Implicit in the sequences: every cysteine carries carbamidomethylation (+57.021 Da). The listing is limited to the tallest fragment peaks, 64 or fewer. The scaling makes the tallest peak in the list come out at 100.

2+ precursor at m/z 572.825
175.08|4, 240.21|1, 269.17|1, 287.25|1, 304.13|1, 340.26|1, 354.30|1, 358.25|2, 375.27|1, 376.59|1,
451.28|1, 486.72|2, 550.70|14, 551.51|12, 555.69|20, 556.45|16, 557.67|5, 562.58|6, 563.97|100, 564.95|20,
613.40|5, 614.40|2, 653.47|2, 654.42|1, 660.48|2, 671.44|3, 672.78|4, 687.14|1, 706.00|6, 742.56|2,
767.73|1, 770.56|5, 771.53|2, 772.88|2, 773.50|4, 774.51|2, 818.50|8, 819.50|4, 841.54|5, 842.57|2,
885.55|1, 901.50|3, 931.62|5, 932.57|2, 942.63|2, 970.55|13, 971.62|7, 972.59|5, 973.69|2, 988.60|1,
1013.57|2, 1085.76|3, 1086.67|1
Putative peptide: ATANQKKVER
How sure: 0.99
Modified residues: none
Calculated monoisotopic mass: 1143.6360 Da
Explained intensity: 44%
From protein: Fibrinogen beta chain (Fgb, Q8K0E8)
Labelled peaks: 175.08 (y1) | 486.72 (y8^2) | 563.97 (precursor-H2O^2) | 770.56 (y6-NH3) | 771.53 (y6-NH3+i) | 841.54 (b8) | 842.57 (b8+i) | 901.50 (y7) | 970.55 (b9) | 971.62 (b9+i)

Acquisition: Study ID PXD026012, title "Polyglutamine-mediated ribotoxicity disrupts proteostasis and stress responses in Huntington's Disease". Species in the dataset: Homo sapiens and Mus musculus. The study asks how polyglutamine-expanded huntingtin disrupts translation, leading to ribosome pausing, collisions and eIF5A depletion in Huntington's disease models. Proteomics was done on isolated polysomes, including RNase-digested polysomes, and on detergent-resistant aggregate fractions from HD mouse brain and cultured cells. Conditions of this sample: method: CID, ion trap MS/MS peak list (MaxQuant). The protein sample was treated with trypsin for digestion. Fragment tolerance: 0.5 m/z.